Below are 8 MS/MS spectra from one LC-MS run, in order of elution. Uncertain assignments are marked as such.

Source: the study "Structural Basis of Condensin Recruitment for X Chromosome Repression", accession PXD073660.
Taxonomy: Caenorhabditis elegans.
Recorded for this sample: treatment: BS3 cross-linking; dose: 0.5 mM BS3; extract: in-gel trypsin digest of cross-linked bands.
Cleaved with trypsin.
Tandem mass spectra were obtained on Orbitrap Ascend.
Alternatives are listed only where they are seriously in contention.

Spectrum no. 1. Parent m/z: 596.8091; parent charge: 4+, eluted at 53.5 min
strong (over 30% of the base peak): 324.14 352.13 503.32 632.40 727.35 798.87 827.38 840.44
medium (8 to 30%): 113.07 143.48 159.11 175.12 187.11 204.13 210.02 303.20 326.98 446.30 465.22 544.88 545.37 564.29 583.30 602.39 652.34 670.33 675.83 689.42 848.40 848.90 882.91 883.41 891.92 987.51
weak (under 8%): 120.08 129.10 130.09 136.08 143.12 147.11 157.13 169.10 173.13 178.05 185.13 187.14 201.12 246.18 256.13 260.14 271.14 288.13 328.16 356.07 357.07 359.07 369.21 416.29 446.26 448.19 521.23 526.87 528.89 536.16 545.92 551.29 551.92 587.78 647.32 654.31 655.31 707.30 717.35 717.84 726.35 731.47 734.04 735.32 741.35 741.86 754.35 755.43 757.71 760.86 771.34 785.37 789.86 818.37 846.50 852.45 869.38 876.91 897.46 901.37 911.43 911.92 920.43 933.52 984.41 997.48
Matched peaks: 147.11 is y1; 246.18 is y2; 446.30 is y4; 545.37 is y5; 632.40 is y6; 731.47 is y7; 846.50 is y8; 933.52 is y9; 734.04 is y19³⁺; 757.71 is y20³⁺; 185.13 is b2; 785.37 is b7; 675.83 is b11²⁺; 726.35 is b12²⁺; 827.38 is b14²⁺; 551.92 is b14³⁺; 876.91 is b15²⁺; 920.43 is b16²⁺; 129.10 is y1-H2O; 130.09 is y1-NH3; 652.34 is b6-H2O; 717.35 is b12-H2O²⁺; 760.86 is b13-H2O²⁺; 818.37 is b14-H2O²⁺; 911.43 is b16-H2O²⁺; 911.92 is b16-NH3²⁺; 157.13 is a2; 120.08 is Imm-F; 717.84 is b12-H2O²⁺ iso1
Match: IADK[Carbamidomethyl]NADDRFFTSDVSVSLVK (prob. 40%); alternatively IAD[Carbamidomethyl]KNADDRFFTSDVSVSLVK (prob. 15%); alternatively IADKNAD[Carbamidomethyl]DRFFTSDVSVSLVK (prob. 10%); alternatively [Carbamidomethyl]-IADKNADDRFFTSDVSVSLVK (prob. 5%)
The doubt is over which residue is modified.

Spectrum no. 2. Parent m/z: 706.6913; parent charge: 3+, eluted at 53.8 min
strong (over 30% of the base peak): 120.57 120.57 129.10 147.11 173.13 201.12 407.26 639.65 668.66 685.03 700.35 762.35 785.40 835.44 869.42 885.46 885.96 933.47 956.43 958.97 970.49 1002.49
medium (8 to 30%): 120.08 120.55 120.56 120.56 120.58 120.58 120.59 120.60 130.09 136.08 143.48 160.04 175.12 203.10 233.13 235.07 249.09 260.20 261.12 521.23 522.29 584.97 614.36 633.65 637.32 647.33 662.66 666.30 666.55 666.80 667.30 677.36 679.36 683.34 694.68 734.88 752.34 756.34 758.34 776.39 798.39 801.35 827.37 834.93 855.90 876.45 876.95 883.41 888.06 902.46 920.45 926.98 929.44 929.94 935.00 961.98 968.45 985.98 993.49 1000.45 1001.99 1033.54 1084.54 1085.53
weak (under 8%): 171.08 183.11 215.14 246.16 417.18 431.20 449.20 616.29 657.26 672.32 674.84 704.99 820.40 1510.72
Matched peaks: 147.11 is y1; 260.20 is y2; 407.26 is y3; 522.29 is y4; 637.32 is y5; 752.34 is y6; 956.43 is y8; 1084.54 is y9; 677.36 is y11²⁺; 734.88 is y12²⁺; 785.40 is y13²⁺; 834.93 is y14²⁺; 885.46 is y15²⁺; 958.97 is y16²⁺; 639.65 is y16³⁺; 1002.49 is y17²⁺; 668.66 is y17³⁺; 201.12 is b2; 449.20 is b4; 920.45 is b8; 1033.54 is b9; 798.39 is b14²⁺; 855.90 is b15²⁺; 929.44 is b16²⁺; 985.98 is b17²⁺; 129.10 is y1-H2O; 130.09 is y1-NH3; 776.39 is y13-H2O²⁺; 876.45 is y15-H2O²⁺; 876.95 is y15-NH3²⁺; 926.98 is y16-CH4SO²⁺; 970.49 is y17-CH4SO²⁺; 993.49 is y17-H2O²⁺; 183.11 is b2-H2O; 431.20 is b4-H2O; 173.13 is a2; 685.03 is p-CH4SO³⁺; 700.35 is p-H2O³⁺; 235.07 is internal SM[Oxidation]; 249.09 is internal M[Oxidation]T; 120.08 is Imm-F; 835.44 is y14²⁺ iso1; 885.96 is y15²⁺ iso1; 929.94 is b16²⁺ iso1
Match: ISM[Oxidation]TVTDRIKGFDDDFIK picked at isotope +1 (prob. 99%)
Elemental formula: C93H149N23O31S | Calculated mass: 2116.0511 Da | Cleavages seen: 16 of 17 | Protein: Zinc finger protein sdc-3 (sdc-3, P34706)

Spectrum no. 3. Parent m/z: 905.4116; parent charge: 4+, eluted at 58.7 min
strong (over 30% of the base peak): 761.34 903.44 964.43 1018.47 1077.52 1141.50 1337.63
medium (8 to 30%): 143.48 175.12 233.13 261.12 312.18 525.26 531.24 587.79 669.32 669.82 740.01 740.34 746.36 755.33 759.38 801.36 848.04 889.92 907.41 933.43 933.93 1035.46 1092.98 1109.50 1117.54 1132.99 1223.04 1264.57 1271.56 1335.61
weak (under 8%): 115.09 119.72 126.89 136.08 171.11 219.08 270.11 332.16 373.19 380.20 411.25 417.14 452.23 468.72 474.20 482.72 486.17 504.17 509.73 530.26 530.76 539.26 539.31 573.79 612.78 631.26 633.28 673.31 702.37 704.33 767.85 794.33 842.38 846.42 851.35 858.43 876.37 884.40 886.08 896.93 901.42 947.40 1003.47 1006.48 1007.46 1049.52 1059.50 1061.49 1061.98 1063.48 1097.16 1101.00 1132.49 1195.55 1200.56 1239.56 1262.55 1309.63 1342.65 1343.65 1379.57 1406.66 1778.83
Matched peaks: no assignments
Match: unknown

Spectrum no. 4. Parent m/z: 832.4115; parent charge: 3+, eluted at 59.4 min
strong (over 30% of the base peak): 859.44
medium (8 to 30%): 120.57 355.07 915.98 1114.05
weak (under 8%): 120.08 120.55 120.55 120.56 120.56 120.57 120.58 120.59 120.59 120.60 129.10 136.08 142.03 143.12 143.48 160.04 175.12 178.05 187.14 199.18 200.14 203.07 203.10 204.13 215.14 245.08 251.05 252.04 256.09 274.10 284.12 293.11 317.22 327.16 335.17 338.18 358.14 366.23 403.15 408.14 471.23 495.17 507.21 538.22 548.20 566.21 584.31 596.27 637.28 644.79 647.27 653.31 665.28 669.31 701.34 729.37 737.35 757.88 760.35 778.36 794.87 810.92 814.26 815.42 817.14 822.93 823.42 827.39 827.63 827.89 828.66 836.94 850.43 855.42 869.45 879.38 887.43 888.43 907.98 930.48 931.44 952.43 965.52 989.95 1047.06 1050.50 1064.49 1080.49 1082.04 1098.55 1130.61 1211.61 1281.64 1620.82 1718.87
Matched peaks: 204.13 is y2; 317.22 is y3; 1281.64 is y11; 1620.82 is y14; 810.92 is y14²⁺; 859.44 is y15²⁺; 915.98 is y16²⁺; 965.52 is y17²⁺; 1047.06 is y18²⁺; 274.10 is b3; 403.15 is b4; 566.21 is b5; 665.28 is b6; 778.36 is b7; 129.10 is y1-H2O; 256.09 is b3-H2O; 548.20 is b5-H2O; 647.27 is b6-H2O; 760.35 is b7-H2O; 538.22 is a5; 637.28 is a6; 203.07 is internal SD; 245.08 is internal DE; 293.11 is internal EY; 408.14 is internal DEY; 495.17 is internal SDEY; 507.21 is internal DEYV; 136.08 is Imm-Y
Match: ASDEYVLPPLEANDLDEH[Carbamidomethyl]LIGK (prob. 20%); alternatively ASDEYVLPPLEANDLD[Carbamidomethyl]EHLIGK (prob. 10%); alternatively ASDEYVLPPLEAND[Carbamidomethyl]LDEHLIGK (prob. 5%); alternatively ASDEYVLPPLEANDLDE[Carbamidomethyl]HLIGK (prob. 5%)
The doubt is over which residue is modified.

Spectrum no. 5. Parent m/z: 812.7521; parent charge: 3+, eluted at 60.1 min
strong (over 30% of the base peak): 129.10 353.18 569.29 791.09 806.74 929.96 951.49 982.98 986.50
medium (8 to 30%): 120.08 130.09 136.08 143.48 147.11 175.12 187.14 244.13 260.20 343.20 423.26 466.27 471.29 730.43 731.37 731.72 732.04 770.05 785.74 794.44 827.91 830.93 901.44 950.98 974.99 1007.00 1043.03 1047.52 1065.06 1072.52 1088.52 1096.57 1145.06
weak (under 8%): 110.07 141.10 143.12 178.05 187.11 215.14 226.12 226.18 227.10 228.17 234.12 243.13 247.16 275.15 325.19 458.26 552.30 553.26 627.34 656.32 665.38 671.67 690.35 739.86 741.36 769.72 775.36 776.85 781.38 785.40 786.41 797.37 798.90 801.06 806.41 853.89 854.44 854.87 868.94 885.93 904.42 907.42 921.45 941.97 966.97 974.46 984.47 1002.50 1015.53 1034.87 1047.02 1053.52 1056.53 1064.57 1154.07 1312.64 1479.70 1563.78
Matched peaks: 147.11 is y1; 260.20 is y2; 423.26 is y3; 552.30 is y4; 665.38 is y5; 982.98 is y15²⁺; 1047.02 is y16²⁺; 1096.57 is y17²⁺; 731.37 is y17³⁺; 1154.07 is y18²⁺; 769.72 is y18³⁺; 244.13 is b2; 343.20 is b3; 471.29 is b4; 885.93 is b14²⁺; 1007.00 is b16²⁺; 1088.52 is b17²⁺; 1145.06 is b18²⁺; 129.10 is y1-H2O; 130.09 is y1-NH3; 794.44 is y6-H2O; 1056.53 is y8-H2O; 950.98 is y15-CH4SO²⁺; 974.46 is y15-NH3²⁺; 1064.57 is y17-CH4SO²⁺; 226.12 is b2-H2O; 227.10 is b2-NH3; 325.19 is b3-H2O; 791.09 is p-CH4SO³⁺; 806.41 is p-H2O³⁺; 806.74 is p-NH3³⁺; 553.26 is internal FIEY; 120.08 is Imm-F; 136.08 is Imm-Y; 770.05 is y18³⁺ iso1; 951.49 is y15-CH4SO²⁺ iso1; 1047.52 is y16²⁺ iso1
Match: KDVKPM[Oxidation]SQQFRDFFIEYLK picked at isotope +1 (prob. 99%)
Elemental formula: C113H171N27O31S | Calculated mass: 2434.2355 Da | Cleavages seen: 9 of 18 | Protein: Zinc finger protein sdc-3 (sdc-3, P34706)

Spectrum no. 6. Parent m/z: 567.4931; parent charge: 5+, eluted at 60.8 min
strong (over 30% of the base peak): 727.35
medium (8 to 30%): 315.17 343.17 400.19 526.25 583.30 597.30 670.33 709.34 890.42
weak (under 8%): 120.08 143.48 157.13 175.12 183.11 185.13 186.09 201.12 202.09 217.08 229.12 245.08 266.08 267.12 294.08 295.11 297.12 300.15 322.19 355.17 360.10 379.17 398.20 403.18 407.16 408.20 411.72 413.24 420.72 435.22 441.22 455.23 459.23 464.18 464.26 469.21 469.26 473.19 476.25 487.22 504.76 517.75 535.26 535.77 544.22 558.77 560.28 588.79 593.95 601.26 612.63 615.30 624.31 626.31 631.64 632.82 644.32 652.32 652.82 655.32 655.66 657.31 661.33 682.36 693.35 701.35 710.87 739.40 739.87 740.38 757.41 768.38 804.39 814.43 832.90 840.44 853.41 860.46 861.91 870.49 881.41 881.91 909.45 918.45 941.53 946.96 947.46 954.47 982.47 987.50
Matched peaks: 411.72 is y6²⁺; 909.45 is y7; 455.23 is y7²⁺; 504.76 is y8²⁺; 597.30 is y10²⁺; 661.33 is y11²⁺; 710.87 is y12²⁺; 768.38 is y13²⁺; 832.90 is y14²⁺; 890.42 is y15²⁺; 593.95 is y15³⁺; 946.96 is y16²⁺; 631.64 is y16³⁺; 982.47 is y17²⁺; 655.32 is y17³⁺; 644.32 is b7; 757.41 is b8; 870.49 is b9; 941.53 is b10; 560.28 is y9-NH3²⁺; 588.79 is y10-NH3²⁺; 652.32 is y11-H2O²⁺; 652.82 is y11-NH3²⁺; 881.41 is y15-H2O²⁺; 881.91 is y15-NH3²⁺; 398.20 is b5-H2O; 626.31 is b7-H2O; 739.40 is b8-H2O; 300.15 is internal ALD; 360.10 is internal DED; 403.18 is internal SSID; 413.24 is internal DLLA; 473.19 is internal LDED; 655.66 is y17³⁺ iso1; 947.46 is y16²⁺ iso1
Match: AGLSSIDLLALDEDVQGQVSESHK[Carbamidomethyl]HK (prob. 25%); alternatively AGLSSIDLLALDEDVQGQVSESHKH[Carbamidomethyl]K (prob. 20%); alternatively AGLSSIDLLALDEDVQGQVSESH[Carbamidomethyl]KHK (prob. 20%); alternatively AGLSSIDLLALDEDVQGQVSE[Carbamidomethyl]SHKHK (prob. 5%)
The doubt is over which residue is modified.

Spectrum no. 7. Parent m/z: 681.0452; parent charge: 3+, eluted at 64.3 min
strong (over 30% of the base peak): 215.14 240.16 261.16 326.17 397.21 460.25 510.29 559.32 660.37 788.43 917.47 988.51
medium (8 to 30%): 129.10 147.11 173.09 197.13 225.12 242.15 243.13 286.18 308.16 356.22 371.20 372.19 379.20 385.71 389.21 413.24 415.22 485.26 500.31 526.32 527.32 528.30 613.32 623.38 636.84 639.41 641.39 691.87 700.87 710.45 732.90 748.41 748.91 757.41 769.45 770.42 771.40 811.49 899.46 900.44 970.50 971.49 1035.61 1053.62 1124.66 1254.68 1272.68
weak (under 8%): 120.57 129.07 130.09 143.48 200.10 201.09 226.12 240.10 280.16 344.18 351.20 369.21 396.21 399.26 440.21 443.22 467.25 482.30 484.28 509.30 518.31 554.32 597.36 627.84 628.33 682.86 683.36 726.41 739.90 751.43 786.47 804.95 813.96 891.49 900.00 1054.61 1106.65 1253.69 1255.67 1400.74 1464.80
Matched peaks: 147.11 is y1; 261.16 is y2; 389.21 is y3; 460.25 is y4; 559.32 is y5; 280.16 is y5²⁺; 660.37 is y6; 788.43 is y7; 917.47 is y8; 988.51 is y9; 527.32 is b9²⁺; 1124.66 is b10; 129.10 is y1-H2O; 130.09 is y1-NH3; 371.20 is y3-H2O; 372.19 is y3-NH3; 443.22 is y4-NH3; 770.42 is y7-H2O; 771.40 is y7-NH3; 385.71 is y7-H2O²⁺; 899.46 is y8-H2O; 900.44 is y8-NH3; 970.50 is y9-H2O; 971.49 is y9-NH3; 120.57 is b2-H2O²⁺; 518.31 is b9-H2O²⁺; 1106.65 is b10-H2O; 554.32 is b10-NH3²⁺; 1464.80 is b13-H2O; 173.09 is internal TA; 197.13 is internal LT-H2O; 200.10 is internal AQ; 201.09 is internal AE; 215.14 is internal LT; 225.12 is internal EL-H2O; 242.15 is internal LQ; 243.13 is internal EL; 286.18 is internal LTA; 326.17 is internal ELT-H2O; 344.18 is internal ELT; 399.26 is internal LTAL; 415.22 is internal ELTA
Match: KELTALLQK[Formyl]AEQTVAQNK (prob. 80%); alternatively K[Formyl]ELTALLQKAEQTVAQNK (prob. 10%)
The doubt is over which residue is modified.
Protein: Mitotic chromosome and X-chromosome-associated protein mix-1 (mix-1, Q09591)

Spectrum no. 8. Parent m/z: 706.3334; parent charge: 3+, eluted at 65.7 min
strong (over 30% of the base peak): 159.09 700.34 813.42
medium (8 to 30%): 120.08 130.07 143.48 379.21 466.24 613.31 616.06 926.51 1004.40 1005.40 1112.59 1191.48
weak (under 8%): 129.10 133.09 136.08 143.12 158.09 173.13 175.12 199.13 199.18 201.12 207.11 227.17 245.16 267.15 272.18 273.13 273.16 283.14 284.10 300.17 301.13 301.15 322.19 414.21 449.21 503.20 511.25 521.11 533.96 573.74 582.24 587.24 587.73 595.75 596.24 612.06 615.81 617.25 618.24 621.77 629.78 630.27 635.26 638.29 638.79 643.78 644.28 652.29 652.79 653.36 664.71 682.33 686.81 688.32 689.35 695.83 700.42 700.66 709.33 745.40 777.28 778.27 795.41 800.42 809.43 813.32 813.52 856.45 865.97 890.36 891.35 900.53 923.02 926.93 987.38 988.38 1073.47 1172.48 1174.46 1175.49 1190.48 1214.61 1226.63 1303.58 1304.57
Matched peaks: 175.12 is y1; 322.19 is y2; 379.21 is y3; 466.24 is y4; 613.31 is y5; 700.34 is y6; 813.42 is y7; 926.51 is y8; 1112.59 is y9; 1226.63 is y10; 301.15 is b3; 618.24 is b6; 778.27 is b7; 891.35 is b8; 1005.40 is b9; 1191.48 is b10; 596.24 is b10²⁺; 1304.57 is b11; 652.79 is b11²⁺; 709.33 is b12²⁺; 158.09 is y1-NH3; 449.21 is y4-NH3; 682.33 is y6-H2O; 795.41 is y7-H2O; 283.14 is b3-H2O; 987.38 is b9-H2O; 988.38 is b9-NH3; 1174.46 is b10-NH3; 587.24 is b10-H2O²⁺; 587.73 is b10-NH3²⁺; 643.78 is b11-H2O²⁺; 273.16 is a3; 700.66 is p-NH3³⁺; 173.13 is internal LS-CO; 199.18 is internal LL-CO; 201.12 is internal LS; 227.17 is internal LL; 272.18 is internal WL-CO; 273.13 is internal NW-CO; 300.17 is internal WL; 301.13 is internal NW; 414.21 is internal LNW; 120.08 is Imm-F; 159.09 is Imm-W; 644.28 is b11-H2O²⁺ iso1
Match: GN[Deamidated]KDSDC[Carbamidomethyl]LNWLLSFSGFR (prob. 85%); alternatively GNKDSDC[Carbamidomethyl]LN[Deamidated]WLLSFSGFR (prob. 5%)
The doubt is over which residue is modified.
Elemental formula: C93H137N25O30S | Calculated mass: 2115.9684 Da | Cleavages seen: 13 of 17 | Protein: Condensin complex subunit dpy-26 (dpy-26, G5EGE9)